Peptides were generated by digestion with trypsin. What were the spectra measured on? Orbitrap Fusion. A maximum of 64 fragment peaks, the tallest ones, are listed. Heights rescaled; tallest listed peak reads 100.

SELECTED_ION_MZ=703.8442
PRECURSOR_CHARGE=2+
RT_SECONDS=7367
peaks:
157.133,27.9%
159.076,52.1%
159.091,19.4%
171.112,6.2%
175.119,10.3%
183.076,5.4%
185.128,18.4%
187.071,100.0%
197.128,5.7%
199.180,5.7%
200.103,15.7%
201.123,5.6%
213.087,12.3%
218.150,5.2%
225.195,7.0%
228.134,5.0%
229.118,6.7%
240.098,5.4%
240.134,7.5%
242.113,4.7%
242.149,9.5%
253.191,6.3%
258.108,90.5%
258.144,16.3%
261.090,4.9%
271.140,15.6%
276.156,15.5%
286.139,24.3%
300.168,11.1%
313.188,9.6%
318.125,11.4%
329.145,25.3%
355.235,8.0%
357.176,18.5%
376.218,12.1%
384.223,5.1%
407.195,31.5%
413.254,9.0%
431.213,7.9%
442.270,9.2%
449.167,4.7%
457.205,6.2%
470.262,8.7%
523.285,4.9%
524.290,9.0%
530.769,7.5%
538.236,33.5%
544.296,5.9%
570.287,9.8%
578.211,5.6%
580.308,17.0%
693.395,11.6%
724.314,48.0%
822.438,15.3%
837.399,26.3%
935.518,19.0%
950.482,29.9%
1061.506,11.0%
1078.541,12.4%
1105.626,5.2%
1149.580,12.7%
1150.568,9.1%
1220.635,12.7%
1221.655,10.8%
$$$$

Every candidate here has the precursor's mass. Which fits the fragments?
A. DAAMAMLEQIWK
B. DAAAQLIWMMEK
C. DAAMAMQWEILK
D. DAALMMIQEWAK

Best fit: B
b and y ion matches: 4 for A, 13 for B, 4 for C and 5 for D.

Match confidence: near certain, 99%
Peaks accounted for: 187.071 is b2 | 258.108 is b3 | 159.076 is a2 | 724.314 is y5 | 538.236 is y4 | 407.195 is y3 | 950.482 is y7 | 837.399 is y6 | 329.145 is b4 | 159.091 is Imm-W | 258.144 is y2-H2O | 200.103 is int. AQ | 271.140 is int. AAQ | 276.156 is y2 | 1149.580 is y9 | 1078.541 is y8 | 318.125 is int. WM | 300.168 is int. IW | 1061.506 is y8-NH3 | 570.287 is b6 | 313.188 is int. AQL | 242.149 is int. QL | 413.254 is int. LIW | 355.235 is int. QLI | 431.213 is int. IWM | 530.769 is y8-H2O 2+ | 457.205 is b5 | 544.296 is int. LIWM | 578.211 is int. WMME | 240.098 is b3-H2O | 384.223 is int. AAQL | 261.090 is int. ME | 449.167 is int. WMM